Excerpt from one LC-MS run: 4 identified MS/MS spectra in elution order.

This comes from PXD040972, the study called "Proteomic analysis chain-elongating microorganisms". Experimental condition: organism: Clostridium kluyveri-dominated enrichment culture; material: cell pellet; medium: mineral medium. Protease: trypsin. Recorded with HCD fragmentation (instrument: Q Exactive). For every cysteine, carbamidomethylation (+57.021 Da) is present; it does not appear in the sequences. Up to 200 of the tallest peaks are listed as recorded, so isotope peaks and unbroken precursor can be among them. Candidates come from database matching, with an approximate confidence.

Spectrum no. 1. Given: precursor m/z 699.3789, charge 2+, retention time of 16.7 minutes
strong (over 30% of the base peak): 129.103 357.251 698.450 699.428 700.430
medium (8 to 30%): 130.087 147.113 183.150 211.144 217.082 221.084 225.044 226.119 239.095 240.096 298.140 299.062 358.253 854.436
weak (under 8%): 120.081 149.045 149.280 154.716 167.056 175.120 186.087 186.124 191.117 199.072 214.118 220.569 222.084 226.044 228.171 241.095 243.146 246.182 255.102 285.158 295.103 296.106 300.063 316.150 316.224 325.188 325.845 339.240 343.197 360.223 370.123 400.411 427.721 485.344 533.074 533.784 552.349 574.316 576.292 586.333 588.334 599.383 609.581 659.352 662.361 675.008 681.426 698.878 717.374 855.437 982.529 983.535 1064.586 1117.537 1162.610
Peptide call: DTVVKHEVENVK via the M+1 peak
Match probability: 0.99
Alternatives: none found
Modifications: none | Calculated mass: 1395.7358 Da | Bonds covered: 9 of 11 | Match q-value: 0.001
Ion assignments: y_1-H2O 129.103, y_1-NH3 130.087, y_1 147.113, b_2-H2O 199.072, b_2 217.082, y_2-H2O 228.171, y_2 246.182, b_3-H2O 298.140, b_3 316.150, y_3-NH3 343.197, y_3 360.223, y_7++ 427.721, b_10++ 576.292, y_5 588.334, b_6-H2O 662.361, p++ 698.878, y_6 717.374, y_7 854.436, y_7 iso1 855.437, y_8 982.529, y_8 iso1 983.535, y_9-NH3 1064.586

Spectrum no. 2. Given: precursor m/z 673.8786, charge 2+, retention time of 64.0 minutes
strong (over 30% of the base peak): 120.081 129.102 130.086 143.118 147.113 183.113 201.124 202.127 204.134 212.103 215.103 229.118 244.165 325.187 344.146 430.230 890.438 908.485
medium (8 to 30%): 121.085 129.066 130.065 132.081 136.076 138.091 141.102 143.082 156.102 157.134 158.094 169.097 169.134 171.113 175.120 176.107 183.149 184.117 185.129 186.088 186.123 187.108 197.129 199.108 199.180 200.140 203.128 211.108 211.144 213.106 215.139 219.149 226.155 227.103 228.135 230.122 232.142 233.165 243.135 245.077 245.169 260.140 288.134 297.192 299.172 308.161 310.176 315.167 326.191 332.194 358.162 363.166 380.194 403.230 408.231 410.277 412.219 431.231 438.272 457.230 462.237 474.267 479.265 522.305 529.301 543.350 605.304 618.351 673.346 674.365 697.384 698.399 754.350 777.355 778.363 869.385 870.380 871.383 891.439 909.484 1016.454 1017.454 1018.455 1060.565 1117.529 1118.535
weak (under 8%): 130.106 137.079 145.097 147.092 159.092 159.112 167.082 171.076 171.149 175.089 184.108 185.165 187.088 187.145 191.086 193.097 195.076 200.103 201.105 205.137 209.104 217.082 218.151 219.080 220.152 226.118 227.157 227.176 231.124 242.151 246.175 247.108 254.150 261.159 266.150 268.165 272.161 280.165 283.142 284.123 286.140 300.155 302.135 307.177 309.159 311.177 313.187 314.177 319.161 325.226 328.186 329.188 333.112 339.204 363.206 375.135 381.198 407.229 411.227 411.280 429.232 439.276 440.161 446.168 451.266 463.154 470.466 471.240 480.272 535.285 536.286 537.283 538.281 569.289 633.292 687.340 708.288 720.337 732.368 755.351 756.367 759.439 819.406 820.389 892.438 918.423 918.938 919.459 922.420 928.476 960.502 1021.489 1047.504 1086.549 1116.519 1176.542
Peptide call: IPNIPNPAVPEGK via the M+1 peak
Match probability: 0.99
Alternatives: none found
Modifications: none | Calculated mass: 1344.7402 Da | Bonds covered: 8 of 12 | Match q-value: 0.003
Ion assignments: y_1-H2O 129.102, y_1-NH3 130.086, y_1-H2O iso1 130.106, y_1 147.113, a_2 183.149, y_2-H2O 186.123, y_2-NH3 187.108, y_2 204.134, y_2 iso1 205.137, b_2 211.144, int PAV 268.165, int NPA 283.142, int PEG 284.123, a_3 297.192, b_3-H2O 307.177, b_3-NH3 308.161, int PNP 309.159, y_3-H2O 315.167, b_3 325.187, b_3 iso1 326.191, int PNPA 380.194, int PNPA iso1 381.198, a_4 410.277, a_4 iso1 411.280, y_4-H2O 412.219, y_4 430.230, y_4 iso1 431.231, b_4 438.272, b_4 iso1 439.276, int PNPAV 479.265, int PNPAV iso1 480.272, y_5 529.301, int PNIPN 536.286, y_7 697.384, y_9 908.485, y_9 iso1 909.484

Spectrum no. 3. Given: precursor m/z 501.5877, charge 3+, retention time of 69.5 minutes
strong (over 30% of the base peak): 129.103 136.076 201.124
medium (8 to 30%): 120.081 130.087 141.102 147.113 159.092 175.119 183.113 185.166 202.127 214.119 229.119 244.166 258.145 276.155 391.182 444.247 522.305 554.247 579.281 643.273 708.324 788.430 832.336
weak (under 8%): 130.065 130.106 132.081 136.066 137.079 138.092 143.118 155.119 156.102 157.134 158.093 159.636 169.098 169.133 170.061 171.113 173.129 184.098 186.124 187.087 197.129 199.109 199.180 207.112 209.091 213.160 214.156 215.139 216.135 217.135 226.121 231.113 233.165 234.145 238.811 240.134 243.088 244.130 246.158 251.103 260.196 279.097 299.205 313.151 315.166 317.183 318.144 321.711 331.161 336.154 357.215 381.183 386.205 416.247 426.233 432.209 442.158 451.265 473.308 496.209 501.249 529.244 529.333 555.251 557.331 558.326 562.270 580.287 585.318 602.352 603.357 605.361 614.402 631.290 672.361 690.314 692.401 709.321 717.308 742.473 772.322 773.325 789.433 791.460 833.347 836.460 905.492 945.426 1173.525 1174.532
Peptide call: ISKDILDYYDEK via the M+1 peak
Match probability: 0.99
Alternatives: none found
Modifications: none | Calculated mass: 1500.7348 Da | Bonds covered: 10 of 11 | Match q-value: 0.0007
Ion assignments: y_1-H2O 129.103, y_1-NH3 130.087, y_1-H2O iso1 130.106, imm Y 136.076, imm Y iso1 137.079, y_1 147.113, a_2 173.129, b_2-H2O 183.113, y_3-H2O++ 187.087, b_2 201.124, b_2 iso1 202.127, y_2-H2O 258.145, y_2 276.155, int SKD-H2O 313.151, int SKD 331.161, int KDI 357.215, y_3 391.182, b_4-H2O 426.233, b_4 444.247, p+++ 501.249, a_5 529.333, y_4 554.247, y_4 iso1 555.251, b_5 557.331, y_5 717.308, y_6 832.336, y_7 945.426, y_9 1173.525, y_9 iso1 1174.532

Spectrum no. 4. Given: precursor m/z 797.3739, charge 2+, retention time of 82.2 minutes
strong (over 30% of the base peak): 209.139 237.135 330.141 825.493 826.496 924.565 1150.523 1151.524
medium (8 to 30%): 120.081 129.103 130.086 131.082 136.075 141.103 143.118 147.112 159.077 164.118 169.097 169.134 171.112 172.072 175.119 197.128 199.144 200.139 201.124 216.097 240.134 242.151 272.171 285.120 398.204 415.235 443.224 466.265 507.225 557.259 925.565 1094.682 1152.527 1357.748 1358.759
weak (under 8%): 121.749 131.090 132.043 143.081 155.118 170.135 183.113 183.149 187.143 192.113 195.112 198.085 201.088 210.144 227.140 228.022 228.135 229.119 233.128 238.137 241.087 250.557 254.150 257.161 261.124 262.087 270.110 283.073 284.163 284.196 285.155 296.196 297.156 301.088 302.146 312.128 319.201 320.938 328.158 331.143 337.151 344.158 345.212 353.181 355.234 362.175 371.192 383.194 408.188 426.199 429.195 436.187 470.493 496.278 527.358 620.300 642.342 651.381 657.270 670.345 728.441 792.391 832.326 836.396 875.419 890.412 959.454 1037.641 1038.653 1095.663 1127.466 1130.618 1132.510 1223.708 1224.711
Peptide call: SAGNIPYTCYFATK via the M+1 peak
Match probability: 0.99
Alternatives: none found
Modifications: only the fixed ones | Calculated mass: 1591.7341 Da | Bonds covered: 8 of 13 | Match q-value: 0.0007
Ion assignments: imm F 120.081, y_1-H2O 129.103, y_1-NH3 130.086, a_2 131.082, imm Y 136.075, y_1 147.112, b_2 159.077, b_3-H2O 198.085, b_3 216.097, int GNI 285.155, a_4 302.146, b_4-H2O 312.128, y_3 319.201, b_4 330.141, b_4 iso1 331.143, b_5-NH3 426.199, b_5 443.224, y_4 466.265, y_7 890.412, y_9-H2O 1132.510, y_9 1150.523, y_9 iso1 1151.524, y_9 iso2 1152.527